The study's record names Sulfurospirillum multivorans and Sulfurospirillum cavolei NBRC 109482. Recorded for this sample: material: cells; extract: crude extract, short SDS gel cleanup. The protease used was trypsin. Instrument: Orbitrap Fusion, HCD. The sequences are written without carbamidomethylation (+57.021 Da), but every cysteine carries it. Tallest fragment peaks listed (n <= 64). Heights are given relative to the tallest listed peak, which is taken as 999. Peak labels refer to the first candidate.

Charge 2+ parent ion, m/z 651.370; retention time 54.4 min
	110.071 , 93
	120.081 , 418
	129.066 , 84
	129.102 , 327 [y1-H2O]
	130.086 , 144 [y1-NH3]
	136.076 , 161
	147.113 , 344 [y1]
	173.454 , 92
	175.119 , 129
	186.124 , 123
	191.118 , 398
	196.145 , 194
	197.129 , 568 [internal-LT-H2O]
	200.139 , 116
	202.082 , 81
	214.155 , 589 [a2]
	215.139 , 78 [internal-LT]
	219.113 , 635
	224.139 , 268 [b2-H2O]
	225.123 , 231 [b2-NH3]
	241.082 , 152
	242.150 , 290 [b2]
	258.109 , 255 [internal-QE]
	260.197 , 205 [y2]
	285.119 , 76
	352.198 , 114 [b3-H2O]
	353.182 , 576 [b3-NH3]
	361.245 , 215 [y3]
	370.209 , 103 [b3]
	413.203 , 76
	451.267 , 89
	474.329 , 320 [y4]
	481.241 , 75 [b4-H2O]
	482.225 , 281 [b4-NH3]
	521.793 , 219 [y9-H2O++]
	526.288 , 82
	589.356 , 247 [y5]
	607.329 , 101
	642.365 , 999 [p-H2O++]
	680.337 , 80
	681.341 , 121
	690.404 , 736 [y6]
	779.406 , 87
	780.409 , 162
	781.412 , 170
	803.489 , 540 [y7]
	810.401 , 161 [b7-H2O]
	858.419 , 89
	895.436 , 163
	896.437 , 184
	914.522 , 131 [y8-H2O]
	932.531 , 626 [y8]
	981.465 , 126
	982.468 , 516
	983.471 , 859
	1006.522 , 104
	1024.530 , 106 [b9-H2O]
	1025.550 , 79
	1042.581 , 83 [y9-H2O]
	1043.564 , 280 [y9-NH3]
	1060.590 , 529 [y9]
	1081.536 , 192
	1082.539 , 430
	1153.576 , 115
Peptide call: QLQELTDLTIK
Estimated confidence: almost certain, 99%
Other possibilities: -
PTMs: none; Elemental formula: C57H100N14O20; Calculated monoisotopic mass: 1300.7238 Da; Explained intensity: 59%; Backbone bonds with an ion: 9 of 10; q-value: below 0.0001; Species: Sulfurospirillum multivorans; Order taken from the database: Q1-L2